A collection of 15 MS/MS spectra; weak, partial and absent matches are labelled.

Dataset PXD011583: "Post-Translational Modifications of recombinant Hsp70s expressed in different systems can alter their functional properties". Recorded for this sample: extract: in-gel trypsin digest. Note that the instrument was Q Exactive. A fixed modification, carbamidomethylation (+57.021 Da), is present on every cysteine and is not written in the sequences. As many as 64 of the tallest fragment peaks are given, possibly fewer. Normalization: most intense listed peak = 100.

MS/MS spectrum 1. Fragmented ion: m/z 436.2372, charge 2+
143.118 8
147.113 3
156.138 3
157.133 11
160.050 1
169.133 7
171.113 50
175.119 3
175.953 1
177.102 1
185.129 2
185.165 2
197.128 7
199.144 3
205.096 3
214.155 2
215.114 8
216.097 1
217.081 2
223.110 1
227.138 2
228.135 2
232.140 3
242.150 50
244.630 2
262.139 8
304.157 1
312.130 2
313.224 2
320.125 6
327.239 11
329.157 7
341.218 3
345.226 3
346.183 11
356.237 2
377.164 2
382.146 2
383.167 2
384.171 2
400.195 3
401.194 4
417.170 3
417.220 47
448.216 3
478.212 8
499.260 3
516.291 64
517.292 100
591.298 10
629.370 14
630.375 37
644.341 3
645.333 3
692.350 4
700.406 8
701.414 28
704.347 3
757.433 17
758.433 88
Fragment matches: -
Best candidate: not identified
Precursor neutral mass: 870.460 Da

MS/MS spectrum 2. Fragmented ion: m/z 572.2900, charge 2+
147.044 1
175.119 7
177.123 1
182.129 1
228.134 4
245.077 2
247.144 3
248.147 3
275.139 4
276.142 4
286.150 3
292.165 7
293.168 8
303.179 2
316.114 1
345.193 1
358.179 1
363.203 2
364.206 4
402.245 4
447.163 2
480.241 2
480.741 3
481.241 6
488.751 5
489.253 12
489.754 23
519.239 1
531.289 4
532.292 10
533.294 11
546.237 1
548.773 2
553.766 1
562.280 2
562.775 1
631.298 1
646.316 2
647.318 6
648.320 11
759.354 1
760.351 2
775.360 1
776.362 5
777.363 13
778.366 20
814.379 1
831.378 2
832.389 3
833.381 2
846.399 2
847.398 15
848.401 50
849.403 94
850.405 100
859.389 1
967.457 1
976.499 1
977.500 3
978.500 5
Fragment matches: -
Best candidate: no peptide assigned
Precursor neutral mass: 1142.565 Da

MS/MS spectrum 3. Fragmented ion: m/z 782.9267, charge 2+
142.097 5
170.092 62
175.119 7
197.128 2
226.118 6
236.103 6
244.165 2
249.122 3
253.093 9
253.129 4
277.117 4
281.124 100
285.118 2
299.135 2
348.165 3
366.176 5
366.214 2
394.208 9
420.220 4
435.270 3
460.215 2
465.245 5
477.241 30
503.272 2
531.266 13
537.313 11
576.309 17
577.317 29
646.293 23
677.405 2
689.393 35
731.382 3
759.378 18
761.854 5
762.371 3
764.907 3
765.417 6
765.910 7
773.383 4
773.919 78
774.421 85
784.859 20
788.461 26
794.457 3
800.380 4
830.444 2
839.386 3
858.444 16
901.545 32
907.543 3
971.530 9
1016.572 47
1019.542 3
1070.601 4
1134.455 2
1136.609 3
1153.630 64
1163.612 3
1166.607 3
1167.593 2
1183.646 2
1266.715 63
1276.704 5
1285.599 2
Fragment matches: -
Best candidate: no peptide assigned
Precursor neutral mass: 1563.839 Da

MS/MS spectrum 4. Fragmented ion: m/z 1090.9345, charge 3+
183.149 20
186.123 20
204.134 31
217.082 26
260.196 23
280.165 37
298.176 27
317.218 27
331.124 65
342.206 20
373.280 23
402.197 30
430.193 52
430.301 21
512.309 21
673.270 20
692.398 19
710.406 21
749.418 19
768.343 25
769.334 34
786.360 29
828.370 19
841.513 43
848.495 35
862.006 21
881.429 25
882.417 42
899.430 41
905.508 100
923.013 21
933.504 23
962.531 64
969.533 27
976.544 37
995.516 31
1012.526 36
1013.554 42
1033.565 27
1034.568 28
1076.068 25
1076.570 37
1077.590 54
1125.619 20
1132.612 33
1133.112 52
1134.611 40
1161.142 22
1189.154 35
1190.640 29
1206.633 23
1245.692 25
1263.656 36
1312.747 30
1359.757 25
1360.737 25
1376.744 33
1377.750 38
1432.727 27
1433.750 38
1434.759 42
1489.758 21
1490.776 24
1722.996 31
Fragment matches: -
Best candidate: none found
Precursor neutral mass: 3269.782 Da

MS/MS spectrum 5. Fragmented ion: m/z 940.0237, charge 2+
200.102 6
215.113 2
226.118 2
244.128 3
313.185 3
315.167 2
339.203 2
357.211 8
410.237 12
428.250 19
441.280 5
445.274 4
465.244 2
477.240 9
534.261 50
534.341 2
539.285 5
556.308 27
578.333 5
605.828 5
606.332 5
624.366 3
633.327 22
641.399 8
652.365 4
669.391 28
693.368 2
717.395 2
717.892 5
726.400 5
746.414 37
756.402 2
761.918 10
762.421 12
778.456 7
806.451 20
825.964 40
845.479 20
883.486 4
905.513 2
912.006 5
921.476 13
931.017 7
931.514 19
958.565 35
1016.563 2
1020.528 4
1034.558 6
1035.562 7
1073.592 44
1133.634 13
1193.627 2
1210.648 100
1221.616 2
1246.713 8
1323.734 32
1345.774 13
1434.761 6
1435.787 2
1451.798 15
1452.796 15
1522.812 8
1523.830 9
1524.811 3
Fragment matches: -
Best candidate: no reliable match
Precursor neutral mass: 1878.033 Da

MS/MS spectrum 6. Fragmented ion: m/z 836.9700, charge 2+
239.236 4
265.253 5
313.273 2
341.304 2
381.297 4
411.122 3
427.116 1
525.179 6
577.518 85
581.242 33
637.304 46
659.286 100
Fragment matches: -
Best candidate: unidentified
Precursor neutral mass: 1671.925 Da

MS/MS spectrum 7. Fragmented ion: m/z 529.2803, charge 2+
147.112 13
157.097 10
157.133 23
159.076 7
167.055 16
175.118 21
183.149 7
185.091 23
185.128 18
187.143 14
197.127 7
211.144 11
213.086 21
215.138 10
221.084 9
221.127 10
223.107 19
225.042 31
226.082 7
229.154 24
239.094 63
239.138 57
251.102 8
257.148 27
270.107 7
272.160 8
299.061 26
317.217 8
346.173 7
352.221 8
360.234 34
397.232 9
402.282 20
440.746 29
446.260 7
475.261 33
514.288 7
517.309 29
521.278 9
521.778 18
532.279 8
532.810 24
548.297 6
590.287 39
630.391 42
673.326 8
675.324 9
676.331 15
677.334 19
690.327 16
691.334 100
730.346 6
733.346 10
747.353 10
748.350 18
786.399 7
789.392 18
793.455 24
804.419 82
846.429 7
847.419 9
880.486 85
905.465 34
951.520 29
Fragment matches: -
Best candidate: unidentified
Precursor neutral mass: 1056.546 Da

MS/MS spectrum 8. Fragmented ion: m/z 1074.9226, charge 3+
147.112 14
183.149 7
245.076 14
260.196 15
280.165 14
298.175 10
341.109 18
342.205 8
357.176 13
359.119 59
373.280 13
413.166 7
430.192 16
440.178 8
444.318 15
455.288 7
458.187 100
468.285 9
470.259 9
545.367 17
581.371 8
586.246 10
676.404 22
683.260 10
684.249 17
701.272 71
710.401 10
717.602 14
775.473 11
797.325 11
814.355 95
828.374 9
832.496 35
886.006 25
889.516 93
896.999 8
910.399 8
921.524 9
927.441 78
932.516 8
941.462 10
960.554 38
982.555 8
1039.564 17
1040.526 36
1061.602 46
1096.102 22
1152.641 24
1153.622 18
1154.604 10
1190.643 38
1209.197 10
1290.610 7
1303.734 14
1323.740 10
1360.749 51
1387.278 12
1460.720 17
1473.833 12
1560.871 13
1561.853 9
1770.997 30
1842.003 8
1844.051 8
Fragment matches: -
Best candidate: unknown
Precursor neutral mass: 3221.746 Da

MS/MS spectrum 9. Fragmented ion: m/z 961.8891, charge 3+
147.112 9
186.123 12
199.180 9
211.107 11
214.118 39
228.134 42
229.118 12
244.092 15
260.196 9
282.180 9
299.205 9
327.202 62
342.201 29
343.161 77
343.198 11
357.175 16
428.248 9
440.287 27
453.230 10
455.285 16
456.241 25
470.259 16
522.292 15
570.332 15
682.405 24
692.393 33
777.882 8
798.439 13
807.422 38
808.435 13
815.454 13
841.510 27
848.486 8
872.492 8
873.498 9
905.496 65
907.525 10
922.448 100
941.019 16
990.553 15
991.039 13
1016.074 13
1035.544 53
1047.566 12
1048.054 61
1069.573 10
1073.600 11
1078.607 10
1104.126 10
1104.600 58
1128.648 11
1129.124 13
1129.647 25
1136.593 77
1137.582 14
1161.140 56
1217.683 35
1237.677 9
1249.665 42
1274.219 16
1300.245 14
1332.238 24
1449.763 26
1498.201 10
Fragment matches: -
Best candidate: unknown
Precursor neutral mass: 2882.645 Da

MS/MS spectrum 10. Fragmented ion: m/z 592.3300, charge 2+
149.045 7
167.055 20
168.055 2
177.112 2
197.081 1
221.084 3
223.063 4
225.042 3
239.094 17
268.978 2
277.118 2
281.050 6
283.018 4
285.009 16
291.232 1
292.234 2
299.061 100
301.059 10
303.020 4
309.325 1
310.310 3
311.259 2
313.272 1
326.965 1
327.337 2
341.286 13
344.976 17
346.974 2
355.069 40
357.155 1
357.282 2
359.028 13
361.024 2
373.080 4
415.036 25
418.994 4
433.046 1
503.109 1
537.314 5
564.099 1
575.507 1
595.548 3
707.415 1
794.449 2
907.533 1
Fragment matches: -
Best candidate: not identified
Precursor neutral mass: 1182.645 Da

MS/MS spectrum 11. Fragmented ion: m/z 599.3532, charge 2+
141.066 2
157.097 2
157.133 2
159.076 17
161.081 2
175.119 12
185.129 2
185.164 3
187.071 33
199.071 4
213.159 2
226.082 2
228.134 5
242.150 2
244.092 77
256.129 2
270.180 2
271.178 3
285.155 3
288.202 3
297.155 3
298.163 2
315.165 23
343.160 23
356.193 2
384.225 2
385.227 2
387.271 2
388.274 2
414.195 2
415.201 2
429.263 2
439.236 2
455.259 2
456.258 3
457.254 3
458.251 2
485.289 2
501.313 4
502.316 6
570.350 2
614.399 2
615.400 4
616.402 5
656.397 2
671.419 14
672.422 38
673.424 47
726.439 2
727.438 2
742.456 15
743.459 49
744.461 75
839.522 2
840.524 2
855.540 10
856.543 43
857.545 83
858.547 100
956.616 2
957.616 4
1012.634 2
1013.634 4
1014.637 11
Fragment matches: -
Best candidate: no confident match
Precursor neutral mass: 1196.692 Da

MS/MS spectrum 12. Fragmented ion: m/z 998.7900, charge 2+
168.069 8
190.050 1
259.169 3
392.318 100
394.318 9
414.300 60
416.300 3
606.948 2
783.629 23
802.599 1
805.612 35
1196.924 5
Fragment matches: -
Best candidate: no reliable match
Precursor neutral mass: 1995.565 Da

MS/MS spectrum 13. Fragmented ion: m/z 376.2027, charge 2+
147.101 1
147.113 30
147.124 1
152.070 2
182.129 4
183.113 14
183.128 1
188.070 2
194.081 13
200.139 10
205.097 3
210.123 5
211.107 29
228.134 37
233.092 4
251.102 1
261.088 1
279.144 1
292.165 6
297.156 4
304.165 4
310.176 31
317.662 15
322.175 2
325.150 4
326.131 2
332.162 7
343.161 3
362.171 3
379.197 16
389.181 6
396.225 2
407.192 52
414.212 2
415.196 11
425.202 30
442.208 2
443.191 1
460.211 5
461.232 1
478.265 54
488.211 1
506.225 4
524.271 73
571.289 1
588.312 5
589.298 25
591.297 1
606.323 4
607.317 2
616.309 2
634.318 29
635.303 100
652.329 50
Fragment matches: -
Best candidate: no reliable match
Precursor neutral mass: 750.391 Da

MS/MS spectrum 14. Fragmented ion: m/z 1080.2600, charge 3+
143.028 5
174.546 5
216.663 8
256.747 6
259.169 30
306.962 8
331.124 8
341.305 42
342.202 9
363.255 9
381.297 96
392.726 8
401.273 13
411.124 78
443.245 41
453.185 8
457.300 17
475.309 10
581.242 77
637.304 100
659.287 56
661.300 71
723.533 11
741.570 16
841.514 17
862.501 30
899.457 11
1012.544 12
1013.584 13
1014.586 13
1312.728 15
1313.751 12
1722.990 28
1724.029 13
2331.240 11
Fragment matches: -
Best candidate: unknown
Precursor neutral mass: 3237.758 Da

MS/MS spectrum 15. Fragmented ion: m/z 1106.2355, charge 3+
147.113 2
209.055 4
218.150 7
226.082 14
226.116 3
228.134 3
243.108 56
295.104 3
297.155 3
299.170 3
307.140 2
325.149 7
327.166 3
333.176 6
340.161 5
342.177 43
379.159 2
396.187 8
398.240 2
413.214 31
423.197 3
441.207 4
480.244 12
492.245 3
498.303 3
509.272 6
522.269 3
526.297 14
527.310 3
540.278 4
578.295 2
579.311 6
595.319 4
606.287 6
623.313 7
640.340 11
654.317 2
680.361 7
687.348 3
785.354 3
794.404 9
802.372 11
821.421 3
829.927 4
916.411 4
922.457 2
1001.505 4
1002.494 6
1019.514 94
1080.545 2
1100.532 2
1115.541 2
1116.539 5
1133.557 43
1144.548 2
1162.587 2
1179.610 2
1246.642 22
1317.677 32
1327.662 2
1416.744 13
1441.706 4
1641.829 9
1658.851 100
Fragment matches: -
Best candidate: unassigned
Precursor neutral mass: 3315.685 Da